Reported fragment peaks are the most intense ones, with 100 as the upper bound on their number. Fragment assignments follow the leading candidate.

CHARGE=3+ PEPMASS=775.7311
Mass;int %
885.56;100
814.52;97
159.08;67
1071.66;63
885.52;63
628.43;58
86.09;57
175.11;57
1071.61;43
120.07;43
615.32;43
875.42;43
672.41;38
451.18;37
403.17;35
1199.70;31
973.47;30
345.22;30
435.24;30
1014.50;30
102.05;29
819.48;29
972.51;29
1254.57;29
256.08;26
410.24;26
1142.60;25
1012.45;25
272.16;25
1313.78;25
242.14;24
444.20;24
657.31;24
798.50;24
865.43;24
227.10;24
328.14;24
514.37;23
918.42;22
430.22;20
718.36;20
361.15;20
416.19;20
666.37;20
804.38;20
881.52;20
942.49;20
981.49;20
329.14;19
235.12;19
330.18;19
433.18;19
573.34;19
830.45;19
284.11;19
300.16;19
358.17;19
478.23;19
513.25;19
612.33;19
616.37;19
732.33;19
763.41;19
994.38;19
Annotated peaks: [(86.09, "immonium L/I"), (120.07, "immonium F"), (159.08, "immonium W"), (175.11, "y1"), (433.18, "b4-H2O or b8++"), (451.18, "b4"), (514.37, "y4"), (628.43, "y5"), (657.31, "y10++"), (814.52, "y6"), (865.43, "b8"), (885.56, "y7"), (1012.45, "b9"), (1071.66, "y8"), (1199.70, "y9"), (1254.57, "b11"), (1313.78, "y10")]
Potential peptides:
1. YGETPETSFNQWAWNLILR (0.99)
PTMs: none; Molecular formula: C108H153N27O31; Calculated monoisotopic mass: 2324.1226 Da; Taxon: Homo sapiens; Observed mass: 2324.171 Da; Order taken from the database: Y1-T4, P5-S8

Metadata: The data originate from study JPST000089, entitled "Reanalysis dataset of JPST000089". Sample: Homo sapiens. Conditions of this sample: strain: TIG-120; material: dermal fibroblast cells. The digesting enzyme was trypsin. The instrument used was TripleTOF 5600. Expect fragment mass errors of up to 0.5 m/z.